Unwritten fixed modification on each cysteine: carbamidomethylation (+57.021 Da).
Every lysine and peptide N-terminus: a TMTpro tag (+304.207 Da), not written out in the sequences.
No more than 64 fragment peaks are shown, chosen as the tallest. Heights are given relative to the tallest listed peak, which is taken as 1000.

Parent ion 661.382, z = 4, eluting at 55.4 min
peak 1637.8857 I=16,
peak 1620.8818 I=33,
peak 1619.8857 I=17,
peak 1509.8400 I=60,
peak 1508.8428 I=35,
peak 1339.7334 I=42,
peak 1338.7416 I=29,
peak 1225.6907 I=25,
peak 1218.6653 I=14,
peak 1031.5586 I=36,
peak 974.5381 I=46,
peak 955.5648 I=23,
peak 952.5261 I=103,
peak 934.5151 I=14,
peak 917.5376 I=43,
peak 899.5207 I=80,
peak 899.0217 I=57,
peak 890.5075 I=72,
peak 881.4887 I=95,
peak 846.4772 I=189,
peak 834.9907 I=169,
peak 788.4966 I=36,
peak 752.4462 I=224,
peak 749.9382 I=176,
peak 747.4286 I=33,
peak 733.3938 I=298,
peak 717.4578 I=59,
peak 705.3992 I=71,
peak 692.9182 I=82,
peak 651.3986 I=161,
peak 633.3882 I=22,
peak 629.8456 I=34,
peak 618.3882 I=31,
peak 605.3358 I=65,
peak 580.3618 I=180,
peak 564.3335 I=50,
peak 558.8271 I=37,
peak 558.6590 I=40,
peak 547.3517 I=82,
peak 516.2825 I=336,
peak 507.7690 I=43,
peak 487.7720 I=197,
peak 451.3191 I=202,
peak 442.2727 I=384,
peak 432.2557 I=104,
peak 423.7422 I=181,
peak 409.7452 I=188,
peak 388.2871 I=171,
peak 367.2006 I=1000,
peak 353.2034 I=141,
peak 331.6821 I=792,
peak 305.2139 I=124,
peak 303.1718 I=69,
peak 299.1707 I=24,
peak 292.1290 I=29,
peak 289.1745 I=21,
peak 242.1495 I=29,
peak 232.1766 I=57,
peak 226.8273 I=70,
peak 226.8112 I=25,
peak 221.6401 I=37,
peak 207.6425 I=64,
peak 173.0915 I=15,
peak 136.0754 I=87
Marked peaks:
  451.3191 y1 +K
  580.3618 y2 +E
  651.3986 y3 +A
  752.4462 y4 +T
  881.4887 y5 +E
  952.5261 y6 +A
  692.9182 y7²⁺ +K
  749.9382 y8²⁺ +N
  834.9907 y10²⁺ +GL
  899.0217 y11²⁺ +Q
  955.5648 y12²⁺ +L
  442.2727 b1 +H
  221.6401 b1²⁺
  605.3358 b2 +Y
  303.1718 b2²⁺
  331.6821 b3²⁺ +G
  733.3938 b4 +A
  367.2006 b4²⁺
  846.4772 b5 +L
  423.7422 b5²⁺
  974.5381 b6 +Q
  487.7720 b6²⁺
  1031.5586 b7 +G
  516.2825 b7²⁺
  629.8456 b9²⁺ +LN
  564.3335 b10³⁺ +K
  633.3882 y3-H2O
  934.5151 y6-H2O
  890.5075 y11-NH3²⁺
  507.7690 b7-NH3²⁺
  705.3992 a4
  173.0915 internal TA
  242.1495 internal LQ
  292.1290 internal YGA
  299.1707 internal LQG
  547.3517 internal NK
  618.3882 internal NKA
  717.4578 internal GLNK
  747.4286 internal NKAE
  136.0754 imm(Y)
  305.2139 cleaved tag
  899.5207 y11²⁺ M+1
Sequences that fit: {"HYGALQGLNKAETAEK": "99%"}
Bonds covered: 15 of 15
Order not shown by the fragments: none

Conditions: The digest was prepared with trypsin. Spectrometer: Orbitrap Fusion Lumos.